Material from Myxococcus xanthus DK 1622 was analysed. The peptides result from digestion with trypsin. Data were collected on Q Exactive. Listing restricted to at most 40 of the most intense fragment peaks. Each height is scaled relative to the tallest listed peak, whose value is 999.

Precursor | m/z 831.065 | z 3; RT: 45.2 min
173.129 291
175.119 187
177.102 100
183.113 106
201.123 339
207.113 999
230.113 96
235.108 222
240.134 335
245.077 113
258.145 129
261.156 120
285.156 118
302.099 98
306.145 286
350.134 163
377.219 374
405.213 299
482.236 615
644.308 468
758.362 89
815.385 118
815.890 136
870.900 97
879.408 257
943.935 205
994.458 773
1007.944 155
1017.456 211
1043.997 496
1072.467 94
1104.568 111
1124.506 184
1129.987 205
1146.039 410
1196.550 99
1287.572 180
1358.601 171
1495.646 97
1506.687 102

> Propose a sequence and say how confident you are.
1. VTGFVTEQNLDNRPPPEDGSYR - 0.99

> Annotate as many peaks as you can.
175.12 (y1+) | 482.24 (y4+) | 1017.46 (y9+) | 644.31 (y11++) | 758.36 (y13++) | 815.39 (y14++) | 879.41 (y15++) | 943.94 (y16++) | 994.46 (y17++) | 1044.00 (y18++) | 1146.04 (y20++) | 201.12 (b2+) | 258.15 (b3+) | 405.21 (b4+) | 870.90 (y15-NH3++) | 183.11 (b2-H2O+) | 240.13 (b3-H2O+) | 173.13 (a2+) | 377.22 (a4+) | 245.08 (int(ED)) | 302.10 (int(EDG)) | 306.15 (int(TGF)) | 815.89 (y14++ isotope)
Likely interfering peptide: SFDEGLADYHAYGSTC[+57.0215]QTTQGGK (3+), giving 235.11 (b2+) | 261.16 (y3+) | 350.13 (b3+) | 1124.51 (y11+) | 1287.57 (y12+) | 1358.60 (y13+)